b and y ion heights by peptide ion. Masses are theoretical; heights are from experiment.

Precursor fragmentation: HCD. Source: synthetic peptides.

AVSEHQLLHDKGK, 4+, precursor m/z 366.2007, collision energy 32
    584.32 100 (y5)
    332.23 98 (y3)
    447.26 93 (y4)
    538.30 91 (y9++)
    204.13 88 (y2)
    359.21 61 (y9+++)
    292.66 57 (y5++)
    171.11 49 (b2)
    810.48 47 (y7)
    431.23 44 (y11+++)
    697.40 39 (y6)
    646.34 29 (y11++)
    147.11 24 (y1)
    938.54 19 (y8)
    349.20 14 (y6++)
    469.77 10 (y8++)
    405.75 10 (y7++)
    439.23 6 (b12+++)
    602.83 6 (y10++)

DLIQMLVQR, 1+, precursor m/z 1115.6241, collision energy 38
    175.12 100 (y1)
    229.12 80 (b2)
    342.20 75 (b3)
    1000.60 73 (y8)
    470.26 68 (b4)
    601.30 61 (b5)

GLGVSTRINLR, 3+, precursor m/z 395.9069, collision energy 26
    508.30 100 (y9++)
    430.26 12 (y7++)
    479.79 5 (y8++)
    171.11 4 (b2)
    228.13 1 (b3)
    175.12 1 (y1)
    386.74 1 (y6++)
    515.33 1 (y4)
    564.85 1 (y10++)
    402.25 1 (y3)
    327.20 1 (b4)
    859.51 1 (y7)
    288.20 1 (y2)
    336.22 1 (y5++)
    414.23 1 (b5)
    671.38 1 (b7)

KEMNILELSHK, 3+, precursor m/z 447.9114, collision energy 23
    613.33 100 (y5)
    616.31 94 (b5)
    484.29 31 (y4)
    726.41 29 (y6)
    503.23 27 (b4)
    363.71 17 (y6++)
    607.32 15 (y10++)
    371.20 14 (y3)
    729.40 10 (b6)
    598.31 8 (b10++)
    365.20 8 (b6++)
    858.44 7 (b7)
    307.17 5 (y5++)
    284.17 5 (y2)
    308.66 5 (b5++)
    147.11 4 (y1)
    542.79 4 (y9++)
    242.65 4 (y4++)
    429.72 2 (b7++)
    420.25 2 (y7++)
    486.27 1 (b8++)
    389.19 1 (b3)
    953.54 1 (y8)